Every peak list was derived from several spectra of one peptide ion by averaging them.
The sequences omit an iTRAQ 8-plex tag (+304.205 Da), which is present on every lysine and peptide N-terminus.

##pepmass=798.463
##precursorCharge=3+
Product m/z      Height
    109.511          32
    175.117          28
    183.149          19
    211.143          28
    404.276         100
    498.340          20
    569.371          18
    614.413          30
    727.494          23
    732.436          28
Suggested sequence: VPLIVTGNDFSTLYAPLIR, high, 90%
Calculated monoisotopic mass: 2392.3673 Da
Matched intensity: 90%
Bond coverage: 7 of 18
What each peak is: 175.117 is y1 | 183.149 is internal PL-CO | 211.143 is internal PL | 404.276 is b1 | 498.340 is y4 | 569.371 is y5 | 614.413 is b3 | 727.494 is b4 | 732.436 is y6

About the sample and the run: The sample under study is from Arabidopsis thaliana. For these spectra the fragmentation method was HCD.